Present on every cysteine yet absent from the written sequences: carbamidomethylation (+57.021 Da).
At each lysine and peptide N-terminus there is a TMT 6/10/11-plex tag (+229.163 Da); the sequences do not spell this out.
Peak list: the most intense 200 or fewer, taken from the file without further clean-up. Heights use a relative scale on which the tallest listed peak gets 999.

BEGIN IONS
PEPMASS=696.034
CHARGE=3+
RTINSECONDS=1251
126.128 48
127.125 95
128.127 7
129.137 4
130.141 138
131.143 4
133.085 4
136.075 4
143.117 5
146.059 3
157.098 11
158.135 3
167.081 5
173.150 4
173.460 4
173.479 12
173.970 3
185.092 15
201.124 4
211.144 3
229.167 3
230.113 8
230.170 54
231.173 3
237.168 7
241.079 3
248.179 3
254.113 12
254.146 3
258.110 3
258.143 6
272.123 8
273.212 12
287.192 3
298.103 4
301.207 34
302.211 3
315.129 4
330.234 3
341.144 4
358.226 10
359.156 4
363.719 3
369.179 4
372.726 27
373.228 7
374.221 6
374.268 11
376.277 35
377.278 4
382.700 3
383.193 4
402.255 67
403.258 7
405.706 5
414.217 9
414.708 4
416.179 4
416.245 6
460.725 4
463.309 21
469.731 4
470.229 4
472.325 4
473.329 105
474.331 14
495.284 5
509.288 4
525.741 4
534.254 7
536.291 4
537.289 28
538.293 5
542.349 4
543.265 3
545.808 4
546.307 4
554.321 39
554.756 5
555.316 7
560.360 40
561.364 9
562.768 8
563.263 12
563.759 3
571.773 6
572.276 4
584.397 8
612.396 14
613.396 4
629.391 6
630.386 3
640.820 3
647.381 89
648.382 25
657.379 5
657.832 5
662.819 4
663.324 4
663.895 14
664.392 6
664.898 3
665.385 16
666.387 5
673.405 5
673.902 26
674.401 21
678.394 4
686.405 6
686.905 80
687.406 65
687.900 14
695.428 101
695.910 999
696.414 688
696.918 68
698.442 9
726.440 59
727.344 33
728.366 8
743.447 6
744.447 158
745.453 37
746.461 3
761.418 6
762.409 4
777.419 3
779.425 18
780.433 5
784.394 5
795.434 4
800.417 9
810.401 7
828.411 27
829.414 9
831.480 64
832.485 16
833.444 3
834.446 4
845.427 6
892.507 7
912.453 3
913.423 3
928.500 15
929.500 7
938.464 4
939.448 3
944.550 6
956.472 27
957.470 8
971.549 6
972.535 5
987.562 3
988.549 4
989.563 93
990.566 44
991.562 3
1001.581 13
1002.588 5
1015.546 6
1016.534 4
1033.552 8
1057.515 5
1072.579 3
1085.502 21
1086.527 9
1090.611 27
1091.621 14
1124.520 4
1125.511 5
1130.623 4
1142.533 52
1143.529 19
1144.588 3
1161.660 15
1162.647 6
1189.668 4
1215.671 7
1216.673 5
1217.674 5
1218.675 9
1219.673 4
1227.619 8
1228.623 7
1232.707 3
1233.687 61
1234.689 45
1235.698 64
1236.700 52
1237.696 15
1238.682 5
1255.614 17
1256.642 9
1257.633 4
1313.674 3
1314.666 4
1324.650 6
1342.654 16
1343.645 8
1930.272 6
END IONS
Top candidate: GSYW(kyn)TQEGLSPSSPK
Chance of being right: 90%
Calculated mass: 2085.0784 Da
Explained intensity: 29%
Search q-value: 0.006
Protein match: Hydroxyproline-rich cell wall protein (CHLRE_16g693601v5, A0A2K3CSD6)
Residues: 79-93
Protein's organism: Chlamydomonas reinhardtii
Measured neutral mass: 2085.080 Da
Residues whose order the peaks leave open: W4-T5, P11-S12
Assigned peaks: 376.277 y1; 473.329 y2; 237.168 y2++; 560.360 y3; 744.447 y5; 372.726 y5++; 831.480 y6; 416.245 y6++; 944.550 y7; 1001.581 y8; 1130.623 y9; 287.192 b1; 374.221 b2; 537.289 b3; 828.411 b5; 956.472 b6; 1085.502 b7; 1142.533 b8; 1255.614 b9; 1342.654 b10; 542.349 y3-H2O; 629.391 y4-H2O; 726.440 y5-H2O; 363.719 y5-H2O++; 810.401 b5-H2O; 938.464 b6-H2O; 939.448 b6-NH3; 1124.520 b8-H2O; 1125.511 b8-NH3; 1324.650 b10-H2O; 509.288 a3; 800.417 a5; 1057.515 a7; 1227.619 a9; 157.098 internal SP-CO; 167.081 internal SP-H2O; 185.092 internal SP; 201.124 internal LS; 230.113 internal TQ; 254.113 internal SPS-H2O; 258.110 internal QE; 258.143 internal GLS; 272.123 internal SPS; 315.129 internal QEG; 341.144 internal TQE-H2O; 359.156 internal TQE; 369.179 internal PSSP; 416.179 internal TQEG; 136.075 immonium Y; 230.170 tag ion; 126.128 reporter; 127.125 reporter; 128.127 reporter; 129.137 reporter; 130.141 reporter; 131.143 reporter; 231.173 tag ion isotope; 373.228 y5++ isotope; 377.278 y1 isotope; 474.331 y2 isotope; 538.293 b3 isotope; 561.364 y3 isotope; 745.453 y5 isotope; 746.461 y5 2nd isotope; 829.414 b5 isotope; 832.485 y6 isotope; 957.470 b6 isotope; 1002.588 y8 isotope; 1143.529 b8 isotope; 1228.623 a9 isotope

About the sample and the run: Derived from Chlamydomonas reinhardtii. Sample details: material: extracellular vesicles from culture medium. Peptides were produced with trypsin as the protease. Spectra were acquired by HCD fragmentation; the instrument was Orbitrap Fusion.